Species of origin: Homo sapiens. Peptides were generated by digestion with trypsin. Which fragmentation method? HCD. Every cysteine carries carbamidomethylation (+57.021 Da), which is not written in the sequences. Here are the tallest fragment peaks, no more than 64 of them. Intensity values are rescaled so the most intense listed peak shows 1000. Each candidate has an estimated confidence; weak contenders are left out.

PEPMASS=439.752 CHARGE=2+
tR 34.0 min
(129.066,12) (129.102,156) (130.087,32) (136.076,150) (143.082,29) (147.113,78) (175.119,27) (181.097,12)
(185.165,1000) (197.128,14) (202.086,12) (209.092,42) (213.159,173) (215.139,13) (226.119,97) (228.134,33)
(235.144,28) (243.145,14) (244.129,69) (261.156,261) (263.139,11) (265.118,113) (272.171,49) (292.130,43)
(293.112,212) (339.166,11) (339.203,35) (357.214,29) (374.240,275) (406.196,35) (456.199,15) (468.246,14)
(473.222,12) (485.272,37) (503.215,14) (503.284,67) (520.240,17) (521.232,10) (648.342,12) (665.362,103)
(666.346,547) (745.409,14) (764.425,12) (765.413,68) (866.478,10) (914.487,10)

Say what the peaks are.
{"129.102": "y1-H2O", "130.087": "y1-NH3", "136.076": "Imm-Y", "147.113": "y1", "185.165": "a2", "213.159": "b2", "228.134": "int. LN", "235.144": "int. VY-CO", "243.145": "y2-H2O", "244.129": "y2-NH3", "261.156": "y2", "263.139": "int. VY", "265.118": "int. YQ[Deamidated]-CO", "293.112": "int. YQ[Deamidated]", "357.214": "y3-NH3", "374.240": "y3", "406.196": "int. YQ[Deamidated]L", "485.272": "y4-H2O", "503.284": "y4", "520.240": "int. YQ[Deamidated]LN", "666.346": "y5", "765.413": "y6"}

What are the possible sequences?
LVYQ[Deamidated]LNK
Reliability: almost certain, 99%

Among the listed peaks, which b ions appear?
b2.

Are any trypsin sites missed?
The peptide contains none.

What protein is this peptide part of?
Protein mab-21-like 2 (MAB21L2, Q9Y586), residues 8 to 14.

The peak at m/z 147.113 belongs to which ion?
Ion: y1. m/z: 147.113. Corresponds to the last residue (K), charge 1+.